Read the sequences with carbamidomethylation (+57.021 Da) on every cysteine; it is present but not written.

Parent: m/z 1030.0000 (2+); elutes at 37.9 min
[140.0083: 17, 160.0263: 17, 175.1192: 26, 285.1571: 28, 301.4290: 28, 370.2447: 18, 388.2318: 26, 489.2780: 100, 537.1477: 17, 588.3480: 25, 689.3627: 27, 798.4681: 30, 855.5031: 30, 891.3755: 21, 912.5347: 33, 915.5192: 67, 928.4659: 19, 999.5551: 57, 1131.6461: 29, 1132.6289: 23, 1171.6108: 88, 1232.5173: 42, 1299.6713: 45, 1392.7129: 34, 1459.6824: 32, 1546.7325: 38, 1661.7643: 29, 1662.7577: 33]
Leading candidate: LAGGVDSCQGDSGGPLVTNVR, 99%
Modified residues: only the fixed ones; Intensity explained: 60%; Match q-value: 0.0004; Protein: Transmembrane protease serine 2 (tmprss2, Q5PRA6); Protein's organism: Danio rerio; Observed mass: 2057.985 Da
Peak labels:
[140.0083: 17 ?, 160.0263: 17 ?, 175.1192: 26 y1, 285.1571: 28 internal AGGV, 301.4290: 28 ?, 370.2447: 18 ?, 388.2318: 26 y3, 489.2780: 100 y4, 537.1477: 17 ?, 588.3480: 25 y5, 689.3627: 27 ?, 798.4681: 30 ?, 855.5031: 30 y8, 891.3755: 21 ?, 912.5347: 33 y9, 915.5192: 67 ?, 928.4659: 19 ?, 999.5551: 57 y10, 1131.6461: 29 ?, 1132.6289: 23 ?, 1171.6108: 88 y12, 1232.5173: 42 ?, 1299.6713: 45 y13, 1392.7129: 34 ?, 1459.6824: 32 y14, 1546.7325: 38 y15, 1661.7643: 29 y16, 1662.7577: 33 y16+i]

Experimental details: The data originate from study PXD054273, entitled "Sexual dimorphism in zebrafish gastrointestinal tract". The origin of the sample is Danio rerio. GI tract homogenized in 1% SDS with sonication; proteins run ~2 cm into 12% SDS-PAGE, in-gel reduction, alkylation and trypsin digestion; peptides extracted with formic acid/acetonitrile; label-free LC-MS/MS on Q Exactive HF. Sample conditions: material: gastrointestinal tract. Proteins were proteolysed with trypsin. Data were collected with HCD fragmentation on Q Exactive HF.